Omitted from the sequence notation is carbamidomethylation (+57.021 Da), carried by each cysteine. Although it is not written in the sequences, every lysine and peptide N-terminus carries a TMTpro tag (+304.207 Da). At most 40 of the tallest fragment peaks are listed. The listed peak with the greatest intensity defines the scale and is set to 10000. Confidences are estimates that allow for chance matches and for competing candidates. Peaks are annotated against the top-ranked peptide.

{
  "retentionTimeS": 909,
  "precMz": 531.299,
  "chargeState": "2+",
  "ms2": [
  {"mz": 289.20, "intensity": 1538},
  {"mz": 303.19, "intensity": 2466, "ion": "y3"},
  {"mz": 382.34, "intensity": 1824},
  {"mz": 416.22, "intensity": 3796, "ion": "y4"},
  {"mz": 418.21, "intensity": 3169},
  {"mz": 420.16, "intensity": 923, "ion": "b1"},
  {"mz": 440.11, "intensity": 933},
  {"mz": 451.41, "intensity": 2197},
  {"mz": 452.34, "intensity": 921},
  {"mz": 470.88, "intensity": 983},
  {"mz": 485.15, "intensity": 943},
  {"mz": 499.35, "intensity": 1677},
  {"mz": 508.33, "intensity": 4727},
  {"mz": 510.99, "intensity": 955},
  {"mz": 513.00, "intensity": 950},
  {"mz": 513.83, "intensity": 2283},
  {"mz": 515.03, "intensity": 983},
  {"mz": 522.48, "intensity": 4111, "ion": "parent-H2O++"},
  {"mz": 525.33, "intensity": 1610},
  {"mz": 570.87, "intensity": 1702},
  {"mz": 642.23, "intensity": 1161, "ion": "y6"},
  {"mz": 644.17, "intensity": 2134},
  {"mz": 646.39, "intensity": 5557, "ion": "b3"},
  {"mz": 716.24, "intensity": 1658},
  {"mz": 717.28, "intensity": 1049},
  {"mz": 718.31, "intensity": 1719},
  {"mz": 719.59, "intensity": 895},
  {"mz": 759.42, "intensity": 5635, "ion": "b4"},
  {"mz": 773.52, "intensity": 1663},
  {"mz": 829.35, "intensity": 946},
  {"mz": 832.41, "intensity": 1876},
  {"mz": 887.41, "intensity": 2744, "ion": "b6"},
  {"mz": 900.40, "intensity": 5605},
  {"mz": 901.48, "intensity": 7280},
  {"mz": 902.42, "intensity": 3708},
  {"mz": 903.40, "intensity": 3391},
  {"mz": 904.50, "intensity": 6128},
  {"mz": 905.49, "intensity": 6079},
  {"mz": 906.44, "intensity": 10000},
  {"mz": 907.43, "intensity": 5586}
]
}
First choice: DEPLAGR - 95%
Modifications: only the fixed ones; Bonds covered: 4 of 6; Neutral mass: 1060.583 Da

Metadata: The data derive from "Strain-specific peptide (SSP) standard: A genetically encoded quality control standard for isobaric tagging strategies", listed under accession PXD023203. The material is from Mus musculus. Conditions of this sample: material: liver; mixed channels: liver from 8 mouse strains (129S1/SvImJ, A/J, C57BL/6J, CAST/EiJ, NOD/ShiLtJ, NZO/HlLtJ, PWK/PhJ, WSB/EiJ). Protease for the digest: trypsin. The measurements used Orbitrap Eclipse as the mass spectrometer and CID for fragmentation. MS2 resolution: low (0.5 m/z tolerance).